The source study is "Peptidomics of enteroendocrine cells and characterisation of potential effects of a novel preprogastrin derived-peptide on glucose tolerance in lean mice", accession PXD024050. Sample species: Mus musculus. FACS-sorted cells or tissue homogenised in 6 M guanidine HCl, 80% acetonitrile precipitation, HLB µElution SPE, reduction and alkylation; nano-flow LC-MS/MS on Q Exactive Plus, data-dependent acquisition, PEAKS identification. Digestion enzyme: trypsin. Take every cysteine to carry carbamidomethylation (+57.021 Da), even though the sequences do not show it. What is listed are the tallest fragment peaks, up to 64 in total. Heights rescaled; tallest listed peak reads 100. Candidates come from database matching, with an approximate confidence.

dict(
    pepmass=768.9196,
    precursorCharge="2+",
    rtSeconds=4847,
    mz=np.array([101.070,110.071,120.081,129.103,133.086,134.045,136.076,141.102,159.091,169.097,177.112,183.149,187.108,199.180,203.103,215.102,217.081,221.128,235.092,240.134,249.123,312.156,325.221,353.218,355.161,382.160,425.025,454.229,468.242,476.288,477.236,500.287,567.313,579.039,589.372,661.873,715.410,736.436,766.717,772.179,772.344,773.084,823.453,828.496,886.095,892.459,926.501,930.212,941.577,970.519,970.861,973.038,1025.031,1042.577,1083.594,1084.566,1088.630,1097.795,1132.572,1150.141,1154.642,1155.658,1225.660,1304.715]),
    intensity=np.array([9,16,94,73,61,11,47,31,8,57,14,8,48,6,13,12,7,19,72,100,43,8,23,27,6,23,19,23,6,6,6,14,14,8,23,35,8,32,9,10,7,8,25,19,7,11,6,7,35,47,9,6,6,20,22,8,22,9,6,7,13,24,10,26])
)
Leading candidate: DVPAALFSKLLFTD (99%)
Mods: none; Monoisotopic mass: 1535.8235 Da; Mass error: +0.7 ppm; Matched intensity: 62%; Protein's organism: Mus musculus; Precursor neutral mass: 1535.825 Da; Specificity: one end was not made by the enzyme; Residues whose order the peaks leave open: D1-V2, K9-L10
Peak labels: Imm-F at 120.081, y1 at 134.045, internal PA-CO at 141.102, internal PA at 169.097, a2 at 187.108, b2 at 215.102, y2-H2O at 217.081, internal FT-CO at 221.128, y2 at 235.092, internal PAA at 240.134, internal FT at 249.123, b3 at 312.156, internal PAAL at 353.218, y3 at 382.160, b5 at 454.229, internal LFSK at 476.288, y4-H2O at 477.236, internal PAALF at 500.287, b6 at 567.313, y12++ at 661.873, y6 at 736.436, y7 at 823.453, y8 at 970.519, b10 at 1042.577, y9 at 1083.594, y10 at 1154.642, b11 at 1155.658, y11 at 1225.660, y12-H2O at 1304.715